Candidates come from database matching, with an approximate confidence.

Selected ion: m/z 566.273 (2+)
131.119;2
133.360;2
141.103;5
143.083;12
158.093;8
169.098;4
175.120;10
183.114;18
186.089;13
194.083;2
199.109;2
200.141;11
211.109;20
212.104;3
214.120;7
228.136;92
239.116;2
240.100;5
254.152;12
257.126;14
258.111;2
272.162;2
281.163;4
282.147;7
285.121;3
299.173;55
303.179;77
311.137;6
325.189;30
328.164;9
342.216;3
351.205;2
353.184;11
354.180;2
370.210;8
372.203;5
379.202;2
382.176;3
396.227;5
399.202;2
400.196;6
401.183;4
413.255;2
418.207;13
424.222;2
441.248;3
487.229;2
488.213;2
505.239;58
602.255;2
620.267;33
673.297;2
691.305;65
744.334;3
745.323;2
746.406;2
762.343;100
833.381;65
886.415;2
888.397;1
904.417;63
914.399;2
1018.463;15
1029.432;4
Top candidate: LNAAAADSN(deam)GAR (confident)
Modifications: deamidation on N9
Formula: C44H74N16O19
Explained intensity: 86%
Neutral mass: 1130.531 Da
Explained peaks: 143.08 = internal-AA | 158.09 = y1-NH3 | 175.12 = y1 | 186.09 = internal-NA | 200.14 = a2 | 211.11 = b2-NH3 | 214.12 = internal-AAA | 228.14 = b2 | 257.13 = internal-NAA | 258.11 = internal-AAD | 281.16 = b3-H2O | 282.15 = b3-NH3 | 299.17 = b3 | 303.18 = y3 | 328.16 = internal-NAAA | 342.22 = a4 | 353.18 = b4-NH3 | 370.21 = b4 | 400.20 = y4-H2O | 401.18 = y4-NH3 | 413.26 = a5 | 418.21 = y4 | 424.22 = b5-NH3 | 441.25 = b5 | 487.23 = y5-H2O | 488.21 = y5-NH3 | 505.24 = y5 | 602.26 = y6-H2O | 620.27 = y6 | 673.30 = y7-H2O | 691.31 = y7 | 744.33 = y8-H2O | 745.32 = y8-NH3 | 762.34 = y8 | 833.38 = y9 | 886.42 = y10-H2O | 904.42 = y10 | 1018.46 = y11

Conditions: The specimen is from Trichoplusia ni. The sample: strain: High Five cells; material: purified recombinant human UBR4/KCMF1/CALM1 complex with copurified insect proteins; extract: HisTrap affinity and size-exclusion purification. Proteins were proteolysed with trypsin. Fragment spectra were generated by HCD and measured on Orbitrap Exploris 480.